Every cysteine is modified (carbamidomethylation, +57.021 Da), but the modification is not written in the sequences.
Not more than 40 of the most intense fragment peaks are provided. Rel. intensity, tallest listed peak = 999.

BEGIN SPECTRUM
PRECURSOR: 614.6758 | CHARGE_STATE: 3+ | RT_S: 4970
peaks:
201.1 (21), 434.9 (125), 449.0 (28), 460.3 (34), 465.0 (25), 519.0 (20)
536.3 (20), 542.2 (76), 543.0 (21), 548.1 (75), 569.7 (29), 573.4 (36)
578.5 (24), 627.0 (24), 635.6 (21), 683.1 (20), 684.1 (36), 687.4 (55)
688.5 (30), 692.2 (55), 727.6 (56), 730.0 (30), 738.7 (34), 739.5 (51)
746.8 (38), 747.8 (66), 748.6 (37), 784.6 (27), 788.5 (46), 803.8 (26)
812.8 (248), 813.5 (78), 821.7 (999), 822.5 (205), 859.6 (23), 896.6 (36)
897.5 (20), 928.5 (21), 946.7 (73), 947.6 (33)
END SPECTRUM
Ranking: {"SLFQLHGISATNIALEK": "firm, 99%"}
Mods: none; Chemical formula: C83H136N22O25; Specificity: one end was not made by the enzyme; Stretches of unproven order: S1-L2, F3-Q4, L5-I8, L15-K17
Assigned peaks: 460.3 [y4] | 573.4 [y5] | 687.4 [y6] | 788.5 [y7] | 859.6 [y8] | 946.7 [y9] | 684.1 [y13++] | 821.7 [y15++] | 201.1 [b2] | 896.6 [b8] | 578.5 [b11++] | 635.6 [b12++] | 727.6 [b14++] | 928.5 [y9-H2O] | 812.8 [y15-H2O++] | 688.5 [y6 isotope] | 897.5 [b8 isotope] | 947.6 [y9 isotope]

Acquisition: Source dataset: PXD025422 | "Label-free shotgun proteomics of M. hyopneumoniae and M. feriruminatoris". Organisms in this study: Mesomycoplasma hyopneumoniae 232 and Mycoplasma feriruminatoris. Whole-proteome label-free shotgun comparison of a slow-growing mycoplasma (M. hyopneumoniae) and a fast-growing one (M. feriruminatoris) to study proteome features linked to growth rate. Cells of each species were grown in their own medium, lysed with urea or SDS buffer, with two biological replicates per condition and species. The sample: strain: 232; material: cells; medium: Hayflick medium without glucose with 0.5% sodium pyruvate; time: 48 h growth. Proteins were digested with trypsin. Run on LTQ Orbitrap Velos, fragmented with CID. Fragment tolerance: 0.5 m/z.